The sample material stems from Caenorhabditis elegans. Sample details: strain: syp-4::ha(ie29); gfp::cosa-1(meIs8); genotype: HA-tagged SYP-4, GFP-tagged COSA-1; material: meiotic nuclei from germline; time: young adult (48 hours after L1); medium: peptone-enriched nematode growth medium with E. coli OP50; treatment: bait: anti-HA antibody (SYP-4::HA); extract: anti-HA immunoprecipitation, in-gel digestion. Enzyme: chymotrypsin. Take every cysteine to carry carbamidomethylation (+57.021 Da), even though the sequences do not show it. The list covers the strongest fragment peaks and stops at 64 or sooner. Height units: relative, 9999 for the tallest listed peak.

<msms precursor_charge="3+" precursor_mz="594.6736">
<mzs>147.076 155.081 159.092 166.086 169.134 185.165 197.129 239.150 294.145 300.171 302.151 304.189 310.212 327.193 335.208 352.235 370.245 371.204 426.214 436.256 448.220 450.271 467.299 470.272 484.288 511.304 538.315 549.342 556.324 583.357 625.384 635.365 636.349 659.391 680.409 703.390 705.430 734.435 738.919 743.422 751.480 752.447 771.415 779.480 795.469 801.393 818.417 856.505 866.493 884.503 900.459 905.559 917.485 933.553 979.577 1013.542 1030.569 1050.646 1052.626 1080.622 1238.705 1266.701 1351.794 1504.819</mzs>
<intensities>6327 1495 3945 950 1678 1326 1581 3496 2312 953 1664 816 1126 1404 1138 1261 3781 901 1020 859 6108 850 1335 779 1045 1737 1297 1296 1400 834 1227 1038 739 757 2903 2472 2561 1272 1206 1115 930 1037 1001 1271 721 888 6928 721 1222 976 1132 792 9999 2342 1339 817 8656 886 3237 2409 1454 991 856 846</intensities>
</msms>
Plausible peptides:
#1 QKIWPVLVDRVPGFQ | 0.99
Modifications: none; Formula: C85H132N22O20; Theoretical neutral mass: 1780.9988 Da; Error: +0.1 ppm; Taxon: Caenorhabditis elegans; Termini: one end was not made by the enzyme; Residues the ladder does not order: Q1-I3, R10-V11, P12-G13
Annotated peaks: 147.076 y1; 155.081 internal-PG; 159.092 immonium W; 169.134 internal-PV-CO; 197.129 internal-PV; 239.150 b2-H2O; 294.145 y2; 300.171 internal-IW; 302.151 internal-PGF; 310.212 internal-PVL; 327.193 b5²⁺; 352.235 b3-H2O; 370.245 b3; 371.204 internal-VDR; 448.220 y4; 470.272 internal-VDRV; 484.288 internal-LVDR; 538.315 b4-H2O; 556.324 b4; 635.365 b5-H2O; 636.349 b5-NH3; 659.391 b11-NH3²⁺; 680.409 internal-PVLVDR; 703.390 y6; 734.435 b6-H2O; 752.447 b6; 801.393 y7-NH3; 818.417 y7; 900.459 y8-NH3; 917.485 y8; 1013.542 y9-NH3; 1030.569 y9